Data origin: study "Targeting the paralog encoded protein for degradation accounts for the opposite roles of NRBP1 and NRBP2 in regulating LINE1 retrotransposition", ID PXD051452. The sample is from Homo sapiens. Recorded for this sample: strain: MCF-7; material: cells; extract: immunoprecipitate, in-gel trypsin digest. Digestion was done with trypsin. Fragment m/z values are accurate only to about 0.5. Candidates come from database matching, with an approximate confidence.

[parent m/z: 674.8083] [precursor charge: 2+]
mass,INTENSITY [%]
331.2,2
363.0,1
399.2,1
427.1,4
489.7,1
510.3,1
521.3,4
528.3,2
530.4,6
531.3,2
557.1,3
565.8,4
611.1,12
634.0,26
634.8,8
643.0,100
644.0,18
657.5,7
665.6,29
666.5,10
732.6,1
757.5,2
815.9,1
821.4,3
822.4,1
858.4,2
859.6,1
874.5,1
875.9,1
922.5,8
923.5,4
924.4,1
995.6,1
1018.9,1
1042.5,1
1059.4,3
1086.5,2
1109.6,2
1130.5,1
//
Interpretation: M[Oxidation]AAHTM[Oxidation]GNATVGR
How sure: very strong, 99%
Other contenders: -
Precursor error: -0.2 ppm | Share of listed intensity explained: 25% | Source protein: Lamina-associated polypeptide 2, isoform alpha (TMPO, P42166) | Position in protein: 638-650 | Precursor neutral mass: 1347.602 Da
Labelled peaks: {"331.2": "y(3)", "427.1": "b(4)", "521.3": "y(10)-H2O^2", "528.3": "b(5)", "530.4": "y(10)^2", "565.8": "y(11)^2", "665.6": "p-H2O^2", "821.4": "y(8)", "822.4": "y(8) isotope", "922.5": "y(9)", "923.5": "y(9) isotope", "1059.4": "y(10)"}